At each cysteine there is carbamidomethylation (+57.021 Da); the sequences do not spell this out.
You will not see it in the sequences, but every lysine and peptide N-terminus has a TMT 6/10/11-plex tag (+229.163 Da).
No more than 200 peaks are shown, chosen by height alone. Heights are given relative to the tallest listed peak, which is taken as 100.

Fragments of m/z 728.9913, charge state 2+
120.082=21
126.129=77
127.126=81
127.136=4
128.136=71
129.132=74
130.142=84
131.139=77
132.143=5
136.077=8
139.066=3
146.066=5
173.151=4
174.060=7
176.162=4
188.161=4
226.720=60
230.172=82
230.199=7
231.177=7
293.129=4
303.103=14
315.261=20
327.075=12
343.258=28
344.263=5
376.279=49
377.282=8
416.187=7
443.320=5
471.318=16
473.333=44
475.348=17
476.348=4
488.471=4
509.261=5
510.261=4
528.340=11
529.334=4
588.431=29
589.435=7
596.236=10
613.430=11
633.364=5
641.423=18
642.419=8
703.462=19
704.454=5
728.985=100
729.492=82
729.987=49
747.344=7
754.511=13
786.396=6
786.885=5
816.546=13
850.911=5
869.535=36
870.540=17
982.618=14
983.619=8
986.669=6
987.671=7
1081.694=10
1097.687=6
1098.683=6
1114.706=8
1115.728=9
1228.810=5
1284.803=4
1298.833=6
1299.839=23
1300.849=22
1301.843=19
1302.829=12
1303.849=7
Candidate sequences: {"IQGLIDLVK": "99%"}
Calculated monoisotopic mass: 1455.9430 Da
Precursor mass error: +17.1 ppm
Share of listed intensity explained: 76%
Bond coverage: 8 of 8
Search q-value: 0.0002
Observed mass: 1455.968 Da
Residues whose order the peaks leave open: none
Fragment ions: [(126.129, "tag reporter"), (127.126, "tag reporter"), (127.136, "tag reporter"), (128.136, "tag reporter"), (129.132, "tag reporter"), (130.142, "tag reporter"), (131.139, "tag reporter"), (132.143, "tag reporter iso1"), (230.172, "cleaved tag"), (231.177, "cleaved tag iso1"), (315.261, "a(1)"), (343.258, "b(1)"), (344.263, "b(1) iso1"), (376.279, "y(1)"), (377.282, "y(1) iso1"), (443.320, "a(2)"), (471.318, "b(2)"), (475.348, "y(2)"), (476.348, "y(2) iso1"), (528.340, "b(3)"), (588.431, "y(3)"), (589.435, "y(3) iso1"), (613.430, "a(4)"), (641.423, "b(4)"), (642.419, "b(4) iso1"), (703.462, "y(4)"), (704.454, "y(4) iso1"), (728.985, "precursor²⁺"), (729.492, "precursor²⁺ iso1"), (729.987, "precursor²⁺ iso2"), (754.511, "b(5)"), (816.546, "y(5)"), (869.535, "b(6)"), (870.540, "b(6) iso1"), (982.618, "b(7)"), (983.619, "b(7) iso1"), (1081.694, "b(8)"), (1097.687, "y(8)-NH3"), (1098.683, "y(8)-NH3 iso1"), (1114.706, "y(8)"), (1115.728, "y(8) iso1")]

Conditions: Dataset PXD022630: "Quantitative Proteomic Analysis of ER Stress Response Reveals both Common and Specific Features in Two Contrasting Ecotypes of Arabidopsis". Sample organism: Arabidopsis thaliana. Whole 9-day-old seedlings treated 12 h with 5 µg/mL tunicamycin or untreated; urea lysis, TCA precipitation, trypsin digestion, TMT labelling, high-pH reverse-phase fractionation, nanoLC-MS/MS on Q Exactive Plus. Recorded for this sample: material: whole seedlings. Protease for the digest: trypsin. Fragmented by HCD.